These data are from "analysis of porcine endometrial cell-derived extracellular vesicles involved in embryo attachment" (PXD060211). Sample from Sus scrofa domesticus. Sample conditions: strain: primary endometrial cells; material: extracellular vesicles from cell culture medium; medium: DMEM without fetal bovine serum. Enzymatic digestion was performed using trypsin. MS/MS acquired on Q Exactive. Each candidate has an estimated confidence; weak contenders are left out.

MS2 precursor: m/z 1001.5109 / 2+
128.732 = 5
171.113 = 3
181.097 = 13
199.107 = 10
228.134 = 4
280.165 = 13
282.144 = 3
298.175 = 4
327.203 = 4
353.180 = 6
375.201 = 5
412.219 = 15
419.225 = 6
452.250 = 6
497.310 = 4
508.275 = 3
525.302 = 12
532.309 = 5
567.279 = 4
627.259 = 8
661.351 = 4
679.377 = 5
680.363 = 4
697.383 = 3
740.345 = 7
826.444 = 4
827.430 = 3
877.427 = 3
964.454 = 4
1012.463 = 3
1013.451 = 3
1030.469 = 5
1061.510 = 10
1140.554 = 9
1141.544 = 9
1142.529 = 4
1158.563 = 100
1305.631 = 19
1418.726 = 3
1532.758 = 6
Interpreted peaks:
* 1158.563 = y11
* 1305.631 = y12
* 412.219 = PTVN internal
* 181.097 = TP-H2O internal
* 280.165 = PTV-H2O internal
* 525.302 = PTVNL internal
* 199.107 = TP internal
* 1061.510 = y10
* 1140.554 = y11-H2O
* 1141.544 = y11-NH3
* 627.259 = PPSSEE internal
* 452.250 = b5-H2O
* 353.180 = b4-H2O
* 1532.758 = y14
* 419.225 = y4
* 532.309 = y5
* 679.377 = b7-H2O
* 375.201 = NLF internal
* 661.351 = y6
* 298.175 = PTV internal
* 826.444 = b8-H2O
* 567.279 = b6-NH3
* 964.454 = y9
* 327.203 = VNL internal
* 680.363 = b7-NH3
* 228.134 = NL internal
* 171.113 = LG internal
* 1418.726 = y13
* 827.430 = b8-NH3
* 697.383 = b7
* 877.427 = y8
* 282.144 = PPS internal
Potential peptides:
1) ATPTVNLFPPSSEELGTNK (almost certain)
Mods: none; Formula: C88H140N22O31; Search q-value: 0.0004; Source protein: Ig-like domain-containing protein (A0A8D0N618); Location: 4-22; Protein's organism: Sus scrofa; Residues the ladder does not order: A1-V5, S12-E13, G16-K19